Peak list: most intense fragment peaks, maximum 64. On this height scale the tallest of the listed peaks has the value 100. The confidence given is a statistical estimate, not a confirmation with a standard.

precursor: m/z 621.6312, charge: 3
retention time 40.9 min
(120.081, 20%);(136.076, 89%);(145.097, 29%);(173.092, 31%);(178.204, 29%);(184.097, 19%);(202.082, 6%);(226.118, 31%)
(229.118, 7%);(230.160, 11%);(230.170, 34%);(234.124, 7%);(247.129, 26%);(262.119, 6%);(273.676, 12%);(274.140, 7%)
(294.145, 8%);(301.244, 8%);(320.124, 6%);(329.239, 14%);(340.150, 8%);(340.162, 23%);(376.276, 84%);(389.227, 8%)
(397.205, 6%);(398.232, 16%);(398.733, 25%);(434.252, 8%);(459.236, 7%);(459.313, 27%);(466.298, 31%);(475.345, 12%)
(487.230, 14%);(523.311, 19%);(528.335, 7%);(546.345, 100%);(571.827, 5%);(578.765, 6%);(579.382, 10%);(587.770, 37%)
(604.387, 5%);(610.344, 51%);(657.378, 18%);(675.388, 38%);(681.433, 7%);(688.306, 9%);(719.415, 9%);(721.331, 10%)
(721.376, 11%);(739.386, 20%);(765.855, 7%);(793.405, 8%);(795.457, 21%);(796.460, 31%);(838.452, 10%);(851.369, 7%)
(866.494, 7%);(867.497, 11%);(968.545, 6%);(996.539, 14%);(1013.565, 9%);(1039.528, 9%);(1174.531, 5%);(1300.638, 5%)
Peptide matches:
* TATPQNFSNYESM(ox)K(tmt) | 90%
Chemical formula: C77[13C]4H124N19[15N]O28S
Monoisotopic mass: 1861.8719 Da
Matched intensity: 53%
Backbone bonds with an ion: 6 of 13
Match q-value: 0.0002
Source protein: Acyl-coenzyme A synthetase ACSM3, mitochondrial (Acsm3, Q3UNX5)
Fragment assignments: 120.081 imm. F, 136.076 imm. Y, 145.097 a2, 173.092 b2, 230.170 whole tag, 274.140 b3, 340.162 internal PQN, 376.276 y1, 459.313 y2-CH4SO, 487.230 internal PQNF, 523.311 y2, 546.345 y3-CH4SO, 610.344 y3, 675.388 y4-CH4SO, 688.306 internal PQNFSN, 721.376 y4-H2O, 739.386 y4, 838.452 y5-CH4SO, 1039.528 y7-CH4SO, 1300.638 y9-CH4SO

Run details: The sample comes from Mus musculus. Sample conditions: run type: fraction series; material: liver; genotype: Hlcs floxed; time: 24 h fasted; tmt mix: eGFP-injected control and iCre-injected Hlcs liver knockout; fraction: 10. Digestion was done with trypsin. The spectra come from Orbitrap Fusion Lumos, and fragmentation was by HCD.